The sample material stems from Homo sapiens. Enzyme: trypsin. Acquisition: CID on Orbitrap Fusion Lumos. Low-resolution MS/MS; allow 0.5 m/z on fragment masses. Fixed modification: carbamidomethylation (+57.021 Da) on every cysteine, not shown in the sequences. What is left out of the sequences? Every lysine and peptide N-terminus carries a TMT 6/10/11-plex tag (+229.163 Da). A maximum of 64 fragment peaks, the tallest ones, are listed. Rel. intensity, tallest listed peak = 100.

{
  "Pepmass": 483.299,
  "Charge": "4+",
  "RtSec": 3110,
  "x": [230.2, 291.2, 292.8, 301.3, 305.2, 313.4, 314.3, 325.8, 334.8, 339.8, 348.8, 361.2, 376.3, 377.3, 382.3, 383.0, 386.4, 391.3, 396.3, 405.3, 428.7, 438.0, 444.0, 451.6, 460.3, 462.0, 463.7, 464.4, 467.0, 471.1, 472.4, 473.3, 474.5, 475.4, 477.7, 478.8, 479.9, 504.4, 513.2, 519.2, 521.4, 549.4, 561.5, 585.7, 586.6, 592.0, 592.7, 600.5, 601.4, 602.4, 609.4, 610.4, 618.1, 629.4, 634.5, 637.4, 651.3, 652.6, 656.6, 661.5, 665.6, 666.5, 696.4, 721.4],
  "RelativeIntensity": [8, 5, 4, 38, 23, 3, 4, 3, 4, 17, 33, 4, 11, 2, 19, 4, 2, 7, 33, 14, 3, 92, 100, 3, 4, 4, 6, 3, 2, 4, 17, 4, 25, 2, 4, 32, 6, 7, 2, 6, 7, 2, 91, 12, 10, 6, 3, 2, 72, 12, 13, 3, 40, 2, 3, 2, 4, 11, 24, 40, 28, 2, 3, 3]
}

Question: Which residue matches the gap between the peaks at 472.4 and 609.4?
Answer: Gap 137.0: histidine (H), residue mass 137.1.

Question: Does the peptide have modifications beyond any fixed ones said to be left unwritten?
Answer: No modification to report.

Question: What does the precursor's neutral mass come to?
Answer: 1929.167 Da, which is the difference m/z − 1.00728 multiplied by 4.

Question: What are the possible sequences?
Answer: LEHSLYKPQK
Est. probability: 99%

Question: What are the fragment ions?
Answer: 301.3 (y3(2+)) | 305.2 (b3(2+)) | 348.8 (b4(2+)) | 376.3 (y1) | 377.3 (y1 13C) | 396.3 (b5-H2O(2+)) | 405.3 (b5(2+)) | 444.0 (b7(3+)) | 472.4 (b2) | 473.3 (b2 13C) | 478.8 (prec-H2O(4+)) | 504.4 (y2) | 561.5 (y5(2+)) | 601.4 (y3) | 602.4 (y3 13C) | 609.4 (b3) | 610.4 (b3 13C) | 618.1 (y6(2+)) | 652.6 (y7-H2O(2+)) | 656.6 (b7-H2O(2+)) | 661.5 (y7(2+)) | 665.6 (b7(2+)) | 696.4 (b4)

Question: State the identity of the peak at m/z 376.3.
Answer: m/z 376.3, ion y1, the last residue (K), charge 1+.

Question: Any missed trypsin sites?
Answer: No site was missed.

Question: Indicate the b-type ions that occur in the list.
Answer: b2, b3, b4, b5 and b7.

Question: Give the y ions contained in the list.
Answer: y1, y2, y3, y5, y6 and y7.